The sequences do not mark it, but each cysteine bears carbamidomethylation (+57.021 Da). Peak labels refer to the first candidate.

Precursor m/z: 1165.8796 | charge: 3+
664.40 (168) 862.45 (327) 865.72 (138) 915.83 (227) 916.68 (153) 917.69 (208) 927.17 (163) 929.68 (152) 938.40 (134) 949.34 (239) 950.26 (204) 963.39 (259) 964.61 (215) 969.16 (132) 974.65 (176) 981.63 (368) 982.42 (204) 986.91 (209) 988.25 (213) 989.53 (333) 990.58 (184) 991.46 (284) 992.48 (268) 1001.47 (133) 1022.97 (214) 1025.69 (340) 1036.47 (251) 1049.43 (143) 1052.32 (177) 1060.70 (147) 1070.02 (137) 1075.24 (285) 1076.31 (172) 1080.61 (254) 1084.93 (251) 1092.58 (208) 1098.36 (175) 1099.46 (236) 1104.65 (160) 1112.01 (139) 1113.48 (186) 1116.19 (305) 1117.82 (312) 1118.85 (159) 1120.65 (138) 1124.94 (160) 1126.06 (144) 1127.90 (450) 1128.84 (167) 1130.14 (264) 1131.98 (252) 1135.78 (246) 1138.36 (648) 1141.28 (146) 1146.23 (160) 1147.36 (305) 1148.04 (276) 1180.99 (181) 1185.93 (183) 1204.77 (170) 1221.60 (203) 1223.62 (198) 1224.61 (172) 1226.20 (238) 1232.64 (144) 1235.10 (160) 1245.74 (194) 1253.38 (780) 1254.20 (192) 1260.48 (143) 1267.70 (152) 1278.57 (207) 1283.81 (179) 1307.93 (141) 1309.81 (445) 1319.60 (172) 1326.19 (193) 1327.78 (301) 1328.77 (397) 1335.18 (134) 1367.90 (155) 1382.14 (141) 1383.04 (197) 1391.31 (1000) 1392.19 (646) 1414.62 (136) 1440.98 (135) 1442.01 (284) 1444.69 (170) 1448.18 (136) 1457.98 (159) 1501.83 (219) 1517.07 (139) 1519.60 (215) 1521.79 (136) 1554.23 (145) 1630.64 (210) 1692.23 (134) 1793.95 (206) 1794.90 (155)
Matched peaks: 1117.82 y9, 1327.78 y11, 865.72 y15 2+, 929.68 y16 2+, 986.91 y17 2+, 1138.36 y20 2+, 1253.38 y22 2+, 1309.81 y23 2+, 1391.31 y24 2+, 991.46 b8, 1092.58 b9, 1221.60 b10, 1084.93 b19 2+, 1118.85 y9 13C
Peptide call: YNNPIIYITENGMDQEGSEPLEETLNDQLR
Confidence: probable
PTMs: none | Molecular formula: C149H231N39O56S | Calculated monoisotopic mass: 3494.6148 Da | Precursor mass error: +0.6 ppm | Bond coverage: 10 of 29 | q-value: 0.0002 | Protein match: Beta-glucosidase (KP509_11G082200, A0A8T2TRM4) | Location: 398-427 | Protein's organism: Ceratopteris richardii | Neutral mass: 3494.617 Da | Order taken from the database: Y1-I6, N11-M13, E16-E19, P20-L21, E22-R30

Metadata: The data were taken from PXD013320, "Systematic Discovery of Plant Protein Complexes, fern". Organism: Ceratopteris richardii. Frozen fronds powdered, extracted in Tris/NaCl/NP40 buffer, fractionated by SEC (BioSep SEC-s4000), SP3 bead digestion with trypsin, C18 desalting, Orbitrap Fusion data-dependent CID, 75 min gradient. Conditions of this sample: run type: fraction series; material: frond extract; extract: native extract, size exclusion chromatography. The digest was prepared with trypsin. Instrument | Orbitrap Fusion. Fragment masses are of low resolution, good to about 0.5 m/z.